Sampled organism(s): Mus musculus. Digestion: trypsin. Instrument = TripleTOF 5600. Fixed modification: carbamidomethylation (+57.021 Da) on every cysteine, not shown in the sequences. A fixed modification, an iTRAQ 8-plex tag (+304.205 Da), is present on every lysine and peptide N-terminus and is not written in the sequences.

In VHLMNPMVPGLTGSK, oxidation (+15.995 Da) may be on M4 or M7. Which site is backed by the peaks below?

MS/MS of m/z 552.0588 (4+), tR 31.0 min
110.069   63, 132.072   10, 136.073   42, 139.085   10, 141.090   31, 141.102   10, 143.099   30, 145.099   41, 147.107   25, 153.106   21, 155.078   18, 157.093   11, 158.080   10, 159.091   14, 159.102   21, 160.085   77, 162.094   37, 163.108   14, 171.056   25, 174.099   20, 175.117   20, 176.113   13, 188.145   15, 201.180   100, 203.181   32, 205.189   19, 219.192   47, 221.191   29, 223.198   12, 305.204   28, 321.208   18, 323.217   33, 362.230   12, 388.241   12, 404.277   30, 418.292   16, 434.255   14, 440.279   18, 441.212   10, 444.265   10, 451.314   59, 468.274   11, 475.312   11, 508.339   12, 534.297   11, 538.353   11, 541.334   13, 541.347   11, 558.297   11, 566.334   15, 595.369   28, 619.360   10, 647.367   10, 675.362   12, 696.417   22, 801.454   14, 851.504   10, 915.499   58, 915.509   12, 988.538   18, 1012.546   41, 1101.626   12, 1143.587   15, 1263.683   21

The peptide is VHLM[Oxidation]NPMVPGLTGSK; the site is M4. The signal assigned to b4 at 801.454, b5 at 915.499 and b6 at 1012.546 is compatible with M4 and not with M7.

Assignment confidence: confident, 99%
What each peak is:
Imm-H 110.069
b1 404.277
y1 451.314
y2 538.353
b2 541.334
y3 595.369
y4 696.417
b4 801.454
b5-CH4SO 851.504
b5 915.499
b6 1012.546
b7 1143.587